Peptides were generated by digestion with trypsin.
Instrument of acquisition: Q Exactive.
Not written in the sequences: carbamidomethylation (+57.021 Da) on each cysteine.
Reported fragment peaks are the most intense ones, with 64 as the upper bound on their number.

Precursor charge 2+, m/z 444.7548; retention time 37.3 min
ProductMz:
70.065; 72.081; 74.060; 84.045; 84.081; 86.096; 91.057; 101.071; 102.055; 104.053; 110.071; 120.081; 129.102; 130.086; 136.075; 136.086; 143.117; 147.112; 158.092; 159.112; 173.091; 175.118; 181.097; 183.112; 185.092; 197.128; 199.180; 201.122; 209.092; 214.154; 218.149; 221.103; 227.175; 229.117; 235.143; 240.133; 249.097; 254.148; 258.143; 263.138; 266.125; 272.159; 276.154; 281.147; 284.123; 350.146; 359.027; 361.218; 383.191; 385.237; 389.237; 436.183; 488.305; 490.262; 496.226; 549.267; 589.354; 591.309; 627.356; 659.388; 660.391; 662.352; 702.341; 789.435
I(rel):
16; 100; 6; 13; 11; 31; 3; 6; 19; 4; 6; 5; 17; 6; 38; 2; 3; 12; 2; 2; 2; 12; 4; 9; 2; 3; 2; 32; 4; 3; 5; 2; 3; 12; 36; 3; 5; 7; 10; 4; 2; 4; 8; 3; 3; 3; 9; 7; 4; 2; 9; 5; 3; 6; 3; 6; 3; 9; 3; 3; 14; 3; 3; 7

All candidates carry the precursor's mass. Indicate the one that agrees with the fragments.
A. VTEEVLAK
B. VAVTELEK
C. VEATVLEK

C, VEATVLEK.

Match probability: 99%
Assigned peaks: 72.08 imm(V) | 74.06 imm(T) | 84.05 imm(E-H2O) | 84.08 imm(K-NH3) | 86.10 imm(L/I) | 102.06 imm(E) | 129.10 y1-H2O | 130.09 y1-NH3 | 147.11 y1 | 173.09 int(AT) | 201.12 a2 | 229.12 b2 | 258.14 y2-H2O | 272.16 a3 | 276.15 y2 | 383.19 b4-H2O | 389.24 y3 | 488.31 y4 | 589.35 y5 | 660.39 y6 | 789.44 y7